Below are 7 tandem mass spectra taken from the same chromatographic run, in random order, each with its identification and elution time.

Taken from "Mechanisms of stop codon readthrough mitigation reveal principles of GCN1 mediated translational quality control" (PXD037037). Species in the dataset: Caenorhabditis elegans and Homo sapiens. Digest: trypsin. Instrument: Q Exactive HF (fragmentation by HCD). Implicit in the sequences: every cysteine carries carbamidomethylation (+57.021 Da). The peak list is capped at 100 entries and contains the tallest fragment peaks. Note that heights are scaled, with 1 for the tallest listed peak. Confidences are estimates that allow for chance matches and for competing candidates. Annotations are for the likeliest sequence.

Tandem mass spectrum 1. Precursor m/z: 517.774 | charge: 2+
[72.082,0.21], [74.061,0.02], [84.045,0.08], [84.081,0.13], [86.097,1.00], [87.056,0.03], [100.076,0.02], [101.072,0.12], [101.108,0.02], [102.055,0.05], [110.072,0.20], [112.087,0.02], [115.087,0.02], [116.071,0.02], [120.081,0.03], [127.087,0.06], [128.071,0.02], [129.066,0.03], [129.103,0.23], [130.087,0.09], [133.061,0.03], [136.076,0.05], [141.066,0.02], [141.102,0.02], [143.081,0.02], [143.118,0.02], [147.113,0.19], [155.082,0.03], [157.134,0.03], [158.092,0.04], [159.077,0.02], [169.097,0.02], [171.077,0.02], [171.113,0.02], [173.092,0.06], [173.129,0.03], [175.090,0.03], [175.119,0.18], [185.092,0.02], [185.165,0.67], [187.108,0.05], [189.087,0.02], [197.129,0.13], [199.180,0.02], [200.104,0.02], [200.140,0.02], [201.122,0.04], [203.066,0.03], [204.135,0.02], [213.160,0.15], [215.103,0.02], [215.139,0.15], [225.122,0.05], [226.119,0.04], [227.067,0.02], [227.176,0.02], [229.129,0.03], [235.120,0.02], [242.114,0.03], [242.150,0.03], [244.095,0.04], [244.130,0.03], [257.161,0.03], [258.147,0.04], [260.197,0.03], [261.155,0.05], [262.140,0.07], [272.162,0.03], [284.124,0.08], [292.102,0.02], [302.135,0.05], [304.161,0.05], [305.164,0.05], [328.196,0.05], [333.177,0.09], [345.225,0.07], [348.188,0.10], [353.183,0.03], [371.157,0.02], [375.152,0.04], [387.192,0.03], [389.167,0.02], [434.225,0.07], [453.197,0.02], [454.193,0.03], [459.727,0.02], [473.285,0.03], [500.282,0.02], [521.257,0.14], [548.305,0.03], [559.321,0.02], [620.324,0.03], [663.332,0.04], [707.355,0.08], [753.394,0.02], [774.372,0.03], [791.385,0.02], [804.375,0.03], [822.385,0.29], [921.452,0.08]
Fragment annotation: 147.11 y1; 262.14 y2; 333.18 y3; 434.23 y4; 521.26 y5; 620.32 y6; 707.36 y7; 822.39 y8; 921.45 y9; 213.16 b2; 129.10 y1-H2O; 130.09 y1-NH3; 244.13 y2-H2O; 804.38 y8-H2O; 185.17 a2; 155.08 int(TA-H2O); 169.10 int(SV-H2O); 171.08 int(ST-H2O); 173.09 int(TA); 187.11 int(SV); 189.09 int(ST); 203.07 int(DS); 215.10 int(VD); 284.12 int(VDS-H2O); 302.14 int(VDS); 375.15 int(STAD); 389.17 int(DSVS); 72.08 imm(V); 74.06 imm(T); 84.08 imm(K-NH3); 86.10 imm(L/I); 101.11 imm(K)
Proposed peptide: IVDSVSTADK
Conf.: near certain
Eluted at 34.1 min

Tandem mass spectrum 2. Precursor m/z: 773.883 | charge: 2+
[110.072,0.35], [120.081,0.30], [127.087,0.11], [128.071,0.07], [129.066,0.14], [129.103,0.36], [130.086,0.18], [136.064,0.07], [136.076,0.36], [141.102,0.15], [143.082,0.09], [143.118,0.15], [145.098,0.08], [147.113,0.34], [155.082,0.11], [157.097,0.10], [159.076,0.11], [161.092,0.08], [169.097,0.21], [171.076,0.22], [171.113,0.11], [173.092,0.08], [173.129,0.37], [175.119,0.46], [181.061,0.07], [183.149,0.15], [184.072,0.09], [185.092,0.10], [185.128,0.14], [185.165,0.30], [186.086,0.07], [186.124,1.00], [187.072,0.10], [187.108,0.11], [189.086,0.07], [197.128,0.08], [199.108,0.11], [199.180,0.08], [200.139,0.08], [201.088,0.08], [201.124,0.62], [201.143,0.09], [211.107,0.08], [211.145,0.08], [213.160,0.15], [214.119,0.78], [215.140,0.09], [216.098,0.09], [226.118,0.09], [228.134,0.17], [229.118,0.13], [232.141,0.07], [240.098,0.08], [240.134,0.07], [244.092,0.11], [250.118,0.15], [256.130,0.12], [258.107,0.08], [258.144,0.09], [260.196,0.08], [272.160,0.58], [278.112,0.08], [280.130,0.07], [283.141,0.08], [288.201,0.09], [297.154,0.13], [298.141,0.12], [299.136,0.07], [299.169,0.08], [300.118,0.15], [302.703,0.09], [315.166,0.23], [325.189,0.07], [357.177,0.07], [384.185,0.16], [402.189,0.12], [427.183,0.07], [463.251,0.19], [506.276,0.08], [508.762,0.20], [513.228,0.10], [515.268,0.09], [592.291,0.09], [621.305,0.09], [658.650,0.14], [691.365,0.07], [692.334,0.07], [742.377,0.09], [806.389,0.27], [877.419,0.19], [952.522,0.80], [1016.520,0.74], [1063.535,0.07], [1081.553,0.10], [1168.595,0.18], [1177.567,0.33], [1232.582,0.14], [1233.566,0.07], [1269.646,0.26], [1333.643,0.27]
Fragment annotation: 175.12 y1; 506.28 y4; 621.31 y5; 692.33 y6; 806.39 y7; 1016.52 y9; 508.76 y9^2+; 1232.58 y11; 1333.64 y12; 214.12 b2; 315.17 b3; 952.52 y9-CH4SO; 1168.60 y11-CH4SO; 1269.65 y12-CH4SO; 297.15 b3-H2O; 298.14 b3-NH3; 384.19 b4-H2O; 513.23 b5-H2O; 186.12 a2; 299.17 int(LNA); 325.19 int(PLN)
Proposed peptide: NVTSEPLNADLM(+15.99)AR
Conf.: near certain
Looks chimeric with: SLAVGGSVADVESQTK [z=2] - 147.11 y1; 201.12 b2; 272.16 b3; 463.25 y4; 592.29 y5; 691.37 y6; 1177.57 y12
Eluted at 83.0 min

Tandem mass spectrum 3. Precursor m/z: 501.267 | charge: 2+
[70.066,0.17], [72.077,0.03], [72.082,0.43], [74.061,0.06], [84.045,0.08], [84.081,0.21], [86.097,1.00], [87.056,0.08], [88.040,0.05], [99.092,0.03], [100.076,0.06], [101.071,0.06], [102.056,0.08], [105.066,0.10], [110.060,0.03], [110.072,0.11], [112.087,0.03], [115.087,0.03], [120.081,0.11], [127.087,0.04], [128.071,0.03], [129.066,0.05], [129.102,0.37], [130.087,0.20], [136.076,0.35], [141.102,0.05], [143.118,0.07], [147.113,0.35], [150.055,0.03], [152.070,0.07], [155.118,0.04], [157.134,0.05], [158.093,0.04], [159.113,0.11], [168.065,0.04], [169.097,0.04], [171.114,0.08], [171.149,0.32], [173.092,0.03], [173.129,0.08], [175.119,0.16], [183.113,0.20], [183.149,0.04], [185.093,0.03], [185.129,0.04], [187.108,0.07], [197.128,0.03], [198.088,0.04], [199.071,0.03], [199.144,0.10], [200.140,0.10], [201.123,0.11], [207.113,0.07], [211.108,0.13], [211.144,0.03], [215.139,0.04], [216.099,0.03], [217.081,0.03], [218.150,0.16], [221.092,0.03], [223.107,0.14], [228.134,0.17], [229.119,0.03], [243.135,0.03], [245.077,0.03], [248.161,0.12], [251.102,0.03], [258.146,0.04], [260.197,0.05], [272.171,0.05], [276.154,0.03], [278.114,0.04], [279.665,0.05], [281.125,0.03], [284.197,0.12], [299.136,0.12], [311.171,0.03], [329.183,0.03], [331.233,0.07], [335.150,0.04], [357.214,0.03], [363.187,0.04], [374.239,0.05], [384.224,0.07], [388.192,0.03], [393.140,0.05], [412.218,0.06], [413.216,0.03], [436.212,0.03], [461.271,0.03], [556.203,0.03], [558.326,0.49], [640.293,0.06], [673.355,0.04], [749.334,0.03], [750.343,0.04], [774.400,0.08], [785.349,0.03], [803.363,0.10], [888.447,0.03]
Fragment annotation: 147.11 y1; 260.20 y2; 374.24 y3; 461.27 y4; 558.33 y5; 279.67 y5^2+; 673.36 y6; 774.40 y7; 888.45 y8; 228.13 b2; 329.18 b3; 129.10 y1-H2O; 130.09 y1-NH3; 357.21 y3-NH3; 436.21 y8-NH3^2+; 211.11 b2-NH3; 311.17 b3-H2O; 200.14 a2; 281.13 int(PSN-H2O); 299.14 int(PSN); 412.22 int(PSNI); 70.07 imm(P); 74.06 imm(T); 84.08 imm(K-NH3); 86.10 imm(L/I); 87.06 imm(N); 88.04 imm(D)
Proposed peptide: LNTDPSNIK
Conf.: near certain
Eluted at 40.8 min

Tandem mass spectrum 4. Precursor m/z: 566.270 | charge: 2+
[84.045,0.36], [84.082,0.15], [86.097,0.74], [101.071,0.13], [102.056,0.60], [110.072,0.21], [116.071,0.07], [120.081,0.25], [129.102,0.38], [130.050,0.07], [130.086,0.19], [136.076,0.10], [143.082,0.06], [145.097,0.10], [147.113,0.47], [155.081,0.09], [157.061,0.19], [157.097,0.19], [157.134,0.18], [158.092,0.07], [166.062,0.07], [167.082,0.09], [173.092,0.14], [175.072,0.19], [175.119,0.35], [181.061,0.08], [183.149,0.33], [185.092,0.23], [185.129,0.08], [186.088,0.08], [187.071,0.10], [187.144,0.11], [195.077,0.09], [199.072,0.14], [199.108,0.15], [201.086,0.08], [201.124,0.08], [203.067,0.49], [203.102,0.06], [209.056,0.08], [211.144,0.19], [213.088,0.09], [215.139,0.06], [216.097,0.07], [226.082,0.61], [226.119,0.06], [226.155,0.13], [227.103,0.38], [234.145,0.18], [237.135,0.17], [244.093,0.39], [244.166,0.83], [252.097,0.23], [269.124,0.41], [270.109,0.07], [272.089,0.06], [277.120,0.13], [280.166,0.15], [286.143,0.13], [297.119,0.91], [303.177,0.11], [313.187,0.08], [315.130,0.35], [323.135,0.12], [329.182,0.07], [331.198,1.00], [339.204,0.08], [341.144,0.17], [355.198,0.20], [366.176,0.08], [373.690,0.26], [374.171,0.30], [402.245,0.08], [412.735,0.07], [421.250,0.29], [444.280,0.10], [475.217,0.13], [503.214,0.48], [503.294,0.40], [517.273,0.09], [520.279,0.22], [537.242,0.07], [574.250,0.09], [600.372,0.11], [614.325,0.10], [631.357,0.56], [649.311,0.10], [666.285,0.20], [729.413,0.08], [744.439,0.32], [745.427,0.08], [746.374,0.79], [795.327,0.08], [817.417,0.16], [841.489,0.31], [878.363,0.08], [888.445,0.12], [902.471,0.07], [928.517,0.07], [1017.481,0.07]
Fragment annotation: 147.11 y1; 244.17 y2; 520.28 y4; 746.37 y6; 373.69 y6^2+; 817.42 y7; 888.45 y8; 244.09 b2; 315.13 b3; 129.10 y1-H2O; 130.09 y1-NH3; 226.16 y2-H2O; 355.20 y3-H2O; 226.08 b2-H2O; 297.12 b3-H2O; 102.06 a1; 216.10 a2; 374.17 int(PEF); 503.21 int(PEFE); 84.05 imm(E-H2O); 84.08 imm(K-NH3); 120.08 imm(F)
Proposed peptide: ENAAPEFEPK
Conf.: near certain
Looks chimeric with: VHENGEETAEGVIPSK [z=3] - 234.15 y2; 237.14 b2; 331.20 y3; 366.18 b3; 444.28 y4; 537.24 b5; 600.37 y6; 666.29 b6; 729.41 y7; 795.33 b7
Eluted at 51.7 min

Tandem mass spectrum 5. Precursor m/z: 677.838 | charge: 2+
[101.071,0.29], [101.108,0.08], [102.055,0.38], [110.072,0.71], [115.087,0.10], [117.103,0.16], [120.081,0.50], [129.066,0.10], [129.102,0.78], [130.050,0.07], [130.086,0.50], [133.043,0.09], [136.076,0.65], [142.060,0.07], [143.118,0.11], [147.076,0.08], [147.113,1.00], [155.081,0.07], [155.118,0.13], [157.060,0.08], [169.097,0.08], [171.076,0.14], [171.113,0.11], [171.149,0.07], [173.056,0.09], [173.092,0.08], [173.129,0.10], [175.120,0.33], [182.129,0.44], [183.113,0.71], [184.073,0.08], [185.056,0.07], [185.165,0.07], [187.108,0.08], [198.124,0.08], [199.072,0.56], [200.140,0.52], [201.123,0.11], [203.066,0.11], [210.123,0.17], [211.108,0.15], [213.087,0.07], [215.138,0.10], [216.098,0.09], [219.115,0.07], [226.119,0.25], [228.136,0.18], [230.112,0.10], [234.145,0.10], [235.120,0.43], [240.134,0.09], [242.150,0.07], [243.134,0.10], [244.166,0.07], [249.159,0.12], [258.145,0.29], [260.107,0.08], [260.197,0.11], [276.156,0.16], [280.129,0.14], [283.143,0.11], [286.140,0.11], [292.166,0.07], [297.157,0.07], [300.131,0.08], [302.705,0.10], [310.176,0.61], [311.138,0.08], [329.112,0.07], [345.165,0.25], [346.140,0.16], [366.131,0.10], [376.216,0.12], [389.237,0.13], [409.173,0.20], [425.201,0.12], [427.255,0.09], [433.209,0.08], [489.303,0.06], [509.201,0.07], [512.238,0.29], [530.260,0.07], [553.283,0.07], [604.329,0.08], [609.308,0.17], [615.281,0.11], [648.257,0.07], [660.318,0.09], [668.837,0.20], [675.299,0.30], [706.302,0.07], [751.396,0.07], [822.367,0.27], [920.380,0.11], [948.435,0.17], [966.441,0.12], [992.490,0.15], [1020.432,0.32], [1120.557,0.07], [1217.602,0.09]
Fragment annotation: 147.11 y1; 276.16 y2; 389.24 y3; 992.49 y8; 1120.56 y9; 1217.60 y10; 609.31 y10^2+; 235.12 b2; 966.44 b8; 129.10 y1-H2O; 130.09 y1-NH3; 258.15 y2-H2O; 345.17 b3-H2O; 706.30 b6-H2O; 948.44 b8-H2O; 668.84 parent-H2O^2+; 101.07 imm(Q); 101.11 imm(K); 102.06 imm(E); 110.07 imm(H)
Proposed peptide: HPQMTEIELEK
Conf.: near certain
Eluted at 65.8 min

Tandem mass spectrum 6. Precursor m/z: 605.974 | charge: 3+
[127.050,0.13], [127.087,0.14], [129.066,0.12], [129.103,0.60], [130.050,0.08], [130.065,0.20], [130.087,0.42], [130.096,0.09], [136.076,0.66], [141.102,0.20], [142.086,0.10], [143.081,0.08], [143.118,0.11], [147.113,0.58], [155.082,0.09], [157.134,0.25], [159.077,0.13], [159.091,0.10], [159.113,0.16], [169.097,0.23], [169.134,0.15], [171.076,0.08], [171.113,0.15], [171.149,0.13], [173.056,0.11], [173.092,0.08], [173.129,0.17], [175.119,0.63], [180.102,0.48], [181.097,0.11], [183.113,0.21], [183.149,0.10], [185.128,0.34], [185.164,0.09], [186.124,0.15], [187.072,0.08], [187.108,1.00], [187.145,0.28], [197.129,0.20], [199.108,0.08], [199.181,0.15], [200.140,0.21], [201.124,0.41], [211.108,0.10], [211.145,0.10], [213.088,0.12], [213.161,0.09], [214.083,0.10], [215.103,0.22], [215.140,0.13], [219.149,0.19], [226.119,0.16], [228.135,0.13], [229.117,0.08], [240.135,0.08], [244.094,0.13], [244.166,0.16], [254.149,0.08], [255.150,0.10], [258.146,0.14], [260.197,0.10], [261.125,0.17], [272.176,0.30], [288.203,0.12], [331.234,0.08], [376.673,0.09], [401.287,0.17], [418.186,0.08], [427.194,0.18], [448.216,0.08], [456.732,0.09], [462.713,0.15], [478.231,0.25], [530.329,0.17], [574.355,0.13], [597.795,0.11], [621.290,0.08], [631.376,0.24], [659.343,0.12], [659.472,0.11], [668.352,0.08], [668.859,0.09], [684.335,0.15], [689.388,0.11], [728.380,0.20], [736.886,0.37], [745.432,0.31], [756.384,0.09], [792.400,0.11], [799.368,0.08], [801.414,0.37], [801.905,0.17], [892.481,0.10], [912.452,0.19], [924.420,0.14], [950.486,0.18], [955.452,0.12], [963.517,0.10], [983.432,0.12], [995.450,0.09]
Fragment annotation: 175.12 y1; 288.20 y2; 401.29 y3; 530.33 y4; 631.38 y5; 745.43 y6; 892.48 y7; 963.52 y8; 668.35 y11^2+; 736.89 y12^2+; 801.41 y13^2+; 215.10 b2; 376.67 b6^2+; 427.19 b7^2+; 924.42 b8; 462.71 b8^2+; 659.34 y11-H2O^2+; 792.40 y13-H2O^2+; 418.19 b7-H2O^2+; 187.11 a2; 668.86 y11^2+ iso1
Proposed peptide: DVEHRDTAFNTELLR
Conf.: near certain
Eluted at 84.9 min

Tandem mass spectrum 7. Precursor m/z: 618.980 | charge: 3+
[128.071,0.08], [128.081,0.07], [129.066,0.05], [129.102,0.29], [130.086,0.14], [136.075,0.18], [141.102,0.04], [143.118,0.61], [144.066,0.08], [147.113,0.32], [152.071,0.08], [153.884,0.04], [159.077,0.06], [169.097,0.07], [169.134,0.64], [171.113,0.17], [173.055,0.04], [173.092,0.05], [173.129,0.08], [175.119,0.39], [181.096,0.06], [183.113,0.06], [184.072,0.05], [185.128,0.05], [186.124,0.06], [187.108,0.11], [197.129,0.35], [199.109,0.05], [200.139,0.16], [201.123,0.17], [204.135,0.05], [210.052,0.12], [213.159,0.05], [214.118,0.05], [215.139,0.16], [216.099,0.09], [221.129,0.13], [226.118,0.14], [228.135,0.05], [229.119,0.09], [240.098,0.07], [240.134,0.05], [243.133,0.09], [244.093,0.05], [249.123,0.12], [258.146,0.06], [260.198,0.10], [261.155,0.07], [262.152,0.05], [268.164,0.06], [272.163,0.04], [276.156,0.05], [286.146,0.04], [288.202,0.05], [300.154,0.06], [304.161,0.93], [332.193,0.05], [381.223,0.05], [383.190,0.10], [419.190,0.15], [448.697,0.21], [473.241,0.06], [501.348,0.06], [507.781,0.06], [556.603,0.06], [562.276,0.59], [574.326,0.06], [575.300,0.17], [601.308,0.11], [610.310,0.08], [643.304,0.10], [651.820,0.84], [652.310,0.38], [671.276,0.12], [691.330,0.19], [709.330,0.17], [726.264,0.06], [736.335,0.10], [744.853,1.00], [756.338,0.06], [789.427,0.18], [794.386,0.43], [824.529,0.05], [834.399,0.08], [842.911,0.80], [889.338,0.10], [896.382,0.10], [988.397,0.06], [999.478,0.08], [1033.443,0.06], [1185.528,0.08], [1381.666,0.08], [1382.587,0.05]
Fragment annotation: 175.12 y1; 304.16 y2; 419.19 y3; 671.28 y5; 896.38 y7; 448.70 y7^2+; 1033.44 y8; 651.82 y10^2+; 709.33 y11^2+; 744.85 y12^2+; 794.39 y13^2+; 842.91 y14^2+; 562.28 y14^3+; 171.11 b2; 268.16 b3; 643.30 y10-NH3^2+; 736.34 y12-NH3^2+; 834.40 y14-NH3^2+; 143.12 a2; 169.13 int(VP-CO); 197.13 int(VP); 201.12 int(DL-CO); 226.12 int(PQ); 229.12 int(DL); 300.15 int(ADL); 383.19 int(PVAD)
Proposed peptide: AVPVADLRHPQHDDER
Conf.: near certain
Eluted at 39.2 min